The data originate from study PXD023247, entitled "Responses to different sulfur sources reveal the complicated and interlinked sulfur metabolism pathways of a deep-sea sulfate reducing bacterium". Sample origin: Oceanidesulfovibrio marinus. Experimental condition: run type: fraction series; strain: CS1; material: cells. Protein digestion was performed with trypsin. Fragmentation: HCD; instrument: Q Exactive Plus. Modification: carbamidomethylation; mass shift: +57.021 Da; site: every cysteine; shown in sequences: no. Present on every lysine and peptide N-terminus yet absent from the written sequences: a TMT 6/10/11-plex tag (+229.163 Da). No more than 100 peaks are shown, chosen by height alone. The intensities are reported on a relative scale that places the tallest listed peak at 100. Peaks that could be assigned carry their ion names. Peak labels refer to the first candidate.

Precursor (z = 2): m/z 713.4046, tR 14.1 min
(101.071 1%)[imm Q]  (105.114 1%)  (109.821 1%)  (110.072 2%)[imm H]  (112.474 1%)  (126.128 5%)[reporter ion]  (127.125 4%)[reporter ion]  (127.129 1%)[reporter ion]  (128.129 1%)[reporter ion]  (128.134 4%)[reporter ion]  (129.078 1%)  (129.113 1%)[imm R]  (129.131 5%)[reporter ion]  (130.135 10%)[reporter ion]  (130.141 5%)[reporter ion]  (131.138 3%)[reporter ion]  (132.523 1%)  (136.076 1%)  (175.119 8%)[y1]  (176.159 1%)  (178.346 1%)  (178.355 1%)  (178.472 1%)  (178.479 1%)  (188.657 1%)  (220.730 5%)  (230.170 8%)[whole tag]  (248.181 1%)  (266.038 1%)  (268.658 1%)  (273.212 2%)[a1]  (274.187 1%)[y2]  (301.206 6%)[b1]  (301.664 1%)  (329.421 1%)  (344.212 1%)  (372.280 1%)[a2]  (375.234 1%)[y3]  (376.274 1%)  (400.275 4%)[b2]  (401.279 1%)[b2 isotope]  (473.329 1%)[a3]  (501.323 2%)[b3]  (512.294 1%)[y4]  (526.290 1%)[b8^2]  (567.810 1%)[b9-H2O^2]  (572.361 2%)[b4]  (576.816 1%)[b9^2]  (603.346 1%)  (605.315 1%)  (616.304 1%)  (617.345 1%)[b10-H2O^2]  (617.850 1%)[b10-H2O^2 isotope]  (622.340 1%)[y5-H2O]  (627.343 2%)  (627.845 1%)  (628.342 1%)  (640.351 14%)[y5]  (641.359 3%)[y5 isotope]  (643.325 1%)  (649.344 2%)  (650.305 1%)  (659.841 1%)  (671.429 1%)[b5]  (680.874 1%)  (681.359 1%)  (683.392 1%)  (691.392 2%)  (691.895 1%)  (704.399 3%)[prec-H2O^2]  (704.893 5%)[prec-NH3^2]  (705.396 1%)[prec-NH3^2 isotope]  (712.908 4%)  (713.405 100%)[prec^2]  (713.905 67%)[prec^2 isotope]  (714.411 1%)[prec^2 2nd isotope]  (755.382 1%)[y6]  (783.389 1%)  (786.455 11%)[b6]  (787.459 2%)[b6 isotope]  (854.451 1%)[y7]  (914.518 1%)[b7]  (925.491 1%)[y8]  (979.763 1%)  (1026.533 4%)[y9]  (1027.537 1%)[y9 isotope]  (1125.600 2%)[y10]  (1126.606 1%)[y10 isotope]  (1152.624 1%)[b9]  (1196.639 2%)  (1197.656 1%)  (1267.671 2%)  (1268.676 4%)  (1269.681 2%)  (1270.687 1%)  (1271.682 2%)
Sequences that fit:
#1 AVTAVDQHTVR (confident)
Modified residues: only the fixed ones | Theoretical neutral mass: 1424.7939 Da | Matched intensity: 86% | Cleavages seen: 10 of 10 | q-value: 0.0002 | Measured neutral mass: 1424.795 Da | Order not fixed by the main ion series: none